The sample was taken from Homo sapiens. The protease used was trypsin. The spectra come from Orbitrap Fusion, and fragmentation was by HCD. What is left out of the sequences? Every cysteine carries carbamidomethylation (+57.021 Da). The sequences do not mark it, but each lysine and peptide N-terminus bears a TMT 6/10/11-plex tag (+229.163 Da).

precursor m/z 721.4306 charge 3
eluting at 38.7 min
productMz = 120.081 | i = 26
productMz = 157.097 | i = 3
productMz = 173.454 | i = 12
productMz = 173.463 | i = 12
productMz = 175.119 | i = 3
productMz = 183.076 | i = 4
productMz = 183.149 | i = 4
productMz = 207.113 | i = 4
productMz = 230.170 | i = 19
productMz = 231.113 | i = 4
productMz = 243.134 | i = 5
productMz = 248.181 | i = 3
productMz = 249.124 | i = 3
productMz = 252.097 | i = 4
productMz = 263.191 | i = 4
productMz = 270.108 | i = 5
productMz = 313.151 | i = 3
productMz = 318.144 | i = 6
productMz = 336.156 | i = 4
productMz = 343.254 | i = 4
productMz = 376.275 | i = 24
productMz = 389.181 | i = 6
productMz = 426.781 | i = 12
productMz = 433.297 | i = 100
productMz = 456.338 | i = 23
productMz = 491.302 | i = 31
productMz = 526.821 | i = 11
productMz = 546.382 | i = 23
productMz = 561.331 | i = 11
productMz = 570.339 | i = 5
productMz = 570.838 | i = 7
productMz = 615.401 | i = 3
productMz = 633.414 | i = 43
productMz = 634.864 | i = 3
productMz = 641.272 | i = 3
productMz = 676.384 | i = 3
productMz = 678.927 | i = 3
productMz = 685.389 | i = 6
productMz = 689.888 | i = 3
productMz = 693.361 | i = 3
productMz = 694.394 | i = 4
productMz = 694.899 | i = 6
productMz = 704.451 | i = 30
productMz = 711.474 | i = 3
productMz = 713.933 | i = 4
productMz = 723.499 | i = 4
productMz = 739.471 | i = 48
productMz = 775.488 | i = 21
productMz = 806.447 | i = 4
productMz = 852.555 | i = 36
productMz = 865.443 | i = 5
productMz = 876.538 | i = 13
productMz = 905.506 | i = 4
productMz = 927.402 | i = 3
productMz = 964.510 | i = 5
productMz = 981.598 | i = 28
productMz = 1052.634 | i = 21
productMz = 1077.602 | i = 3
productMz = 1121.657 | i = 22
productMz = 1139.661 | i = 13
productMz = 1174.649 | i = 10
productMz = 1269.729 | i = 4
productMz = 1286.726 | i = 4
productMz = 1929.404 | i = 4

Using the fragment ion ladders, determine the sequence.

For precursor m/z 721.4306 and charge 3+: neutral mass 2161.270 Da.

The y series goes from the C-terminus, and its starting value is water plus a proton (19.018):
y1 376.275: +357.257 = K(+229.16)
y2 433.297: +57.022 = G
y3 546.382: +113.085 = L/I
y4 633.414: +87.032 = S
y5 704.451: +71.037 = A
y6 775.488: +71.037 = A
y7 876.538: +101.050 = T
From the final y ion to the full peptide (MH+): 1285.74 = a stretch that the mass alone does not identify

b ladder as read from the N-terminus, with a proton (1.007) as the base:
b1 343.254: +342.247 = L/I with the terminal +229.16
b2 456.338: +113.084 = L/I
b4 739.471: +283.133 = a mass that would fit P + W
b5 852.555: +113.084 = L/I
b6 981.598: +129.043 = E
b7 1052.634: +71.036 = A
b8 1139.661: +87.027 = S
b9 1286.726: +147.065 = F

Result: LL[283.133 Da]LEASFTAASLGK, incomplete where a mass is shown. L is written for L/I.

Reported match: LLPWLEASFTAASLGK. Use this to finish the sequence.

283.133: PW, 283.132 by calculation
The peptide's calculated mass is 2161.255 Da.

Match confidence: 0.90
Assignments:
y2 433.30
b4 739.47
y4 633.41
b5 852.56
y5 704.45
b6 981.60
imm(F) 120.08
y1 376.28
b2 456.34
y3 546.38
b8-H2O 1121.66
y6 775.49
b7 1052.63
cleaved tag 230.17
y7 876.54
b8 1139.66
internal SFT-H2O 318.14
internal LE 243.13
b1 343.25
internal SFT 336.16
b9 1286.73
internal FT-H2O 231.11
y4-H2O 615.40
a4 711.47
internal FT 249.12